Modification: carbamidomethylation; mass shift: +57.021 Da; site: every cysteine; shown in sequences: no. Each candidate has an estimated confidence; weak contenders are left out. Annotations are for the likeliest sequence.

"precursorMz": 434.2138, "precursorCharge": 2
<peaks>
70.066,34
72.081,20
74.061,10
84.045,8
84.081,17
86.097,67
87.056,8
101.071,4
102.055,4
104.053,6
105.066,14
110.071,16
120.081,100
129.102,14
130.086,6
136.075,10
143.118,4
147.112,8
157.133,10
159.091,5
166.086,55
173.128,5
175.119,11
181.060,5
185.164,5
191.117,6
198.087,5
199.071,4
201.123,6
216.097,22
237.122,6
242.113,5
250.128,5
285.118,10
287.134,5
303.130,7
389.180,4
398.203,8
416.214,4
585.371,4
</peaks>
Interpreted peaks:
mz,ion
166.086,y1
237.122,y2
216.097,b2
303.130,b3
416.214,b4
198.087,b2-H2O
199.071,b2-NH3
285.118,b3-H2O
398.203,b4-H2O
173.128,internal-SL-CO
201.123,internal-SL
287.134,internal-TNA
74.061,Imm-T
84.045,Imm-Q-NH3
86.097,Imm-L/I
87.056,Imm-N
101.071,Imm-Q
120.081,Imm-F
Call: SQSLTNAF (confidence 0.98)
Mass error: -0.4 ppm | Bonds covered: 5 of 7 | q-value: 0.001 | Cleavage: one end was not made by the enzyme | Residues the ladder does not order: S1-Q2, T5-N6

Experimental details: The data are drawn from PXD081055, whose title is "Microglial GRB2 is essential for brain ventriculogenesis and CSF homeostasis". Derived from Mus musculus. Experimental condition: material: whole brain; genotype: wild type (Grb2 fl/fl control). Enzymatic digestion was performed using trypsin. Spectra from Q Exactive Plus, fragmentation method HCD.